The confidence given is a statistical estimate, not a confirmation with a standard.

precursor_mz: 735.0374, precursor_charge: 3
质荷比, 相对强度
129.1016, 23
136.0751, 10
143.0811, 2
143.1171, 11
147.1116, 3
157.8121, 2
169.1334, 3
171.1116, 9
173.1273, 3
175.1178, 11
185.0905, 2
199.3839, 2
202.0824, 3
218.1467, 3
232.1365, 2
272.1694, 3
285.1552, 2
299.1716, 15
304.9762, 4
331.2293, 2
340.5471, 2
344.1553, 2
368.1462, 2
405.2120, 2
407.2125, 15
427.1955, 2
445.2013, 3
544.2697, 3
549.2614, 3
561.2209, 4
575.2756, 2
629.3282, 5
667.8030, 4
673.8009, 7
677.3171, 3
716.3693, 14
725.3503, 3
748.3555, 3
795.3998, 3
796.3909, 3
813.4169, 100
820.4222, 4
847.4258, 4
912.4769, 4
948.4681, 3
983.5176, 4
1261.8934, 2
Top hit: AVQYSGAAVTSGGAAVPSGGAATPR
Match probability: 99%
Runners-up: nothing close
Mods: none; Elemental formula: C93H151N29O33; Error: -5.7 ppm; Explained intensity: 73%; Bonds covered: 14 of 24; Taxon: Mus musculus
Annotation: [(813.4169, "y9"), (299.1716, "b3"), (407.2125, "y9 2+"), (716.3693, "y8"), (175.1178, "y1"), (143.1171, "a2"), (136.0751, "immonium Y"), (171.1116, "b2"), (629.3282, "y7"), (912.4769, "y10"), (983.5176, "y11"), (847.4258, "b9"), (748.3555, "b8"), (677.3171, "b7"), (272.1694, "y2"), (549.2614, "b5"), (795.3998, "y9-H2O"), (948.4681, "b10"), (202.0824, "int. SGG"), (796.3909, "y9-NH3"), (445.2013, "b4-NH3"), (185.0905, "int. PS"), (143.0811, "int. AA")]

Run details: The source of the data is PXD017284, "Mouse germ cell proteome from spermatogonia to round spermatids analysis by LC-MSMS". Biological source: Mus musculus. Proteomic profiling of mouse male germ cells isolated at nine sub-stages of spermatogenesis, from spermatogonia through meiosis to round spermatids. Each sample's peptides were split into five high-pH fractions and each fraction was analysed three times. Conditions of this sample: material: male germ cells; fraction: fraction 4. The protease used was trypsin. Measured on Q Exactive HF (HCD).